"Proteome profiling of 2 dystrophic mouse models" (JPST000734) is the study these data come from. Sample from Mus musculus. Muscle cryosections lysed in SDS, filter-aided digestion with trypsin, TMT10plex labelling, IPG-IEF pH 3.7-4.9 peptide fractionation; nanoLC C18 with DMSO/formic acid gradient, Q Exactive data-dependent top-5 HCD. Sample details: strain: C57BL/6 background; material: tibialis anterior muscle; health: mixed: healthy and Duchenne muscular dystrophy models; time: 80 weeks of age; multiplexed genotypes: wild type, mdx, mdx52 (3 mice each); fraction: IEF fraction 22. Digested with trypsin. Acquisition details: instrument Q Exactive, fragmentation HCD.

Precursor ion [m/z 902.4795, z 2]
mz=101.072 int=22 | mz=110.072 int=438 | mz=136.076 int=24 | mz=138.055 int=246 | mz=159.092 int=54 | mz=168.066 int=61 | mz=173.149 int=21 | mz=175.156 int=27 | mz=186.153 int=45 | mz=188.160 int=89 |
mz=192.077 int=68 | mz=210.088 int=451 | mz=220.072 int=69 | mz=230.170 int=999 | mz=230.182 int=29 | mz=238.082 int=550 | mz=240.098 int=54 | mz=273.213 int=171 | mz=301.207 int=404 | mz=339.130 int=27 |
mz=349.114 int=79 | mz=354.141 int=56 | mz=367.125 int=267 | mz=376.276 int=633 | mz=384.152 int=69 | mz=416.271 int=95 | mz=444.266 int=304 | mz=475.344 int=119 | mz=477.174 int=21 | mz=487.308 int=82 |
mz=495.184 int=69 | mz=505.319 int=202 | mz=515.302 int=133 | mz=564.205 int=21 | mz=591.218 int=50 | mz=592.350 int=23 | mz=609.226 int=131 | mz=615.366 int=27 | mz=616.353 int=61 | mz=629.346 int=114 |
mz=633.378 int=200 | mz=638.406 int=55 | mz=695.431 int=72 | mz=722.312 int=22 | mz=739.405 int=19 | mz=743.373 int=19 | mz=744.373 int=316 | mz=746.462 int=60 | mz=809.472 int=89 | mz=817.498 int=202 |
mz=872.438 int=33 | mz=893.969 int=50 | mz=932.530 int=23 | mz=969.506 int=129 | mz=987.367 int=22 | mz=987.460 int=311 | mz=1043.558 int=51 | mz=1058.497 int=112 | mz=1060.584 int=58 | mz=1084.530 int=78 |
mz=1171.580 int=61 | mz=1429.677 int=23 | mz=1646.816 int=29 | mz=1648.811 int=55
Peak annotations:
y1 +K[TMT6plex] 376.276
y2 +E 505.319
y3 +Q 633.378
y4 +I 746.462
y5 +A 817.498
y6 +D 932.530
y7 +Q 1060.584
b1 +[TMT6plex]-A 301.207
b2 +E[Methyl] 444.266
b3 +A 515.302
b4 +N 629.346
b5 +D 744.373
b6 +Q 872.438
b7 +D 987.460
b8 +A 1058.497
b9 +I 1171.580
y3-H2O 615.366
y3-NH3 616.353
y7-NH3 1043.558
y11-H2O(2+) 743.373
a1 273.213
a2 416.271
a3 487.308
parent-NH3(2+) 893.969
imm(Q) 101.072
intact tag 230.170
Suggested sequence: [TMT6plex]-AE[Methyl]ANDQDAIQEK[TMT6plex] (90%)
PTMs: a TMT 6/10/11-plex tag on the N-terminus, methylation on E2 and a TMT 6/10/11-plex tag on K12 | Molecular formula: C70[13C]8H128N18[15N]2O28 | Calculated mass: 1802.9416 Da | Precursor error: +1.6 ppm | Intensity explained: 56% | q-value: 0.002 | Protein match: Myotilin (Myot, Q9JIF9) | Location: 233-244 | Organism: Mus musculus | Stretches of unproven order: none